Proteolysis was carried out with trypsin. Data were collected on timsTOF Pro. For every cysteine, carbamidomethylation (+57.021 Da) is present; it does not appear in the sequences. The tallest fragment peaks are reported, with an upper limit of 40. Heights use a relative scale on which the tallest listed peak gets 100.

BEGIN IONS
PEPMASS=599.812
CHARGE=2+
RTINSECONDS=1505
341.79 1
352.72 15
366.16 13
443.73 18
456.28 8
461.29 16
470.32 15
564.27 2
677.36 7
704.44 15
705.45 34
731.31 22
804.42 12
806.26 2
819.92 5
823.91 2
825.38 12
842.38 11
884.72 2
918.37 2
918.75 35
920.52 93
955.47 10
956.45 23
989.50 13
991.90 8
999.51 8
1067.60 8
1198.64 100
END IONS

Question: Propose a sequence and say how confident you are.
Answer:
1. MFTDPHLLPK (confident)

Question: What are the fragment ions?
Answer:
| m/z | ion |
|---|---|
| 704.44 | y6 |
| 352.72 | y6(2+) |
| 920.52 | y8 |
| 1067.60 | y9 |
| 842.38 | b7 |
| 955.47 | b8 |

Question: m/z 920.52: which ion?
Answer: The signal at m/z 920.52 corresponds to y8, namely the last 8 residues (TDPHLLPK), charge 1+.